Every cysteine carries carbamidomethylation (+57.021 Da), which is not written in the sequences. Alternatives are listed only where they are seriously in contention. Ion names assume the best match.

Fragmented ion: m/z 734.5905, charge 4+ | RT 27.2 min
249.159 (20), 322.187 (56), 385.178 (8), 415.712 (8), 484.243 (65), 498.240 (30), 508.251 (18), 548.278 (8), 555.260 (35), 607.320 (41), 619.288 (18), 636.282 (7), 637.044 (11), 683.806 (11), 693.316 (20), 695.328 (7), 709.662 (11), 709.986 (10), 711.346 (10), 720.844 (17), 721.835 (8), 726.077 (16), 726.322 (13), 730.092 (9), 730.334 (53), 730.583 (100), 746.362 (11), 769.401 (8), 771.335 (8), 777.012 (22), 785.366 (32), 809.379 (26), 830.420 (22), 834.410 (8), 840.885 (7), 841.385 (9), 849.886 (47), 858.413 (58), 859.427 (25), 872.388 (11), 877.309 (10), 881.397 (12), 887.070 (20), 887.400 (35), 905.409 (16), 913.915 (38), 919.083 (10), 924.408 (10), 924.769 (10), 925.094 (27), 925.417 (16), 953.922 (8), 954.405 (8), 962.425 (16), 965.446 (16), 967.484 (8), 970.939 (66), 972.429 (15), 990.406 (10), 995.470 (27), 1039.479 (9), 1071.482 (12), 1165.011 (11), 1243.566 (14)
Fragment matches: 322.19 y2 | 508.25 y4 | 607.32 y5 | 809.38 y7 | 924.41 y8 | 1071.48 y9 | 720.84 y12^2+ | 785.37 y13^2+ | 849.89 y14^2+ | 913.92 y15^2+ | 970.94 y16^2+ | 1039.48 y17^2+ | 693.32 y17^3+ | 887.07 y21^3+ | 924.77 y22^3+ | 548.28 b4 | 711.35 b5 | 858.41 b6 | 995.47 b7 | 498.24 b7^2+ | 555.26 b8^2+ | 619.29 b9^2+ | 683.81 b10^2+ | 709.66 b16^3+ | 1165.01 b18^2+ | 777.01 b18^3+ | 840.89 y14-H2O^2+ | 905.41 y15-NH3^2+ | 962.43 y16-NH3^2+ | 841.39 b6-NH3 | 249.16 a2 | 830.42 a6 | 967.48 a7 | 730.09 precursor-H2O^4+ | 730.33 precursor-NH3^4+ | 730.58 precursor-NH3^4+ iso1 | 887.40 y21^3+ iso1
Putative IDs:
  YLDRYFHNQEENVRFDSDVGEFR - 99%
Mods: none; Elemental formula: C130H183N37O42; Monoisotopic mass: 2934.3321 Da; Share of listed intensity explained: 72%; Stretches of unproven order: D3-R4, N12-R14, S17-D18, G20-E21, F22-R23

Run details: In terms of species, the sample is from Homo sapiens. Sample details: material: extracellular vesicles from monocyte-derived macrophages. Method used for fragmentation: HCD.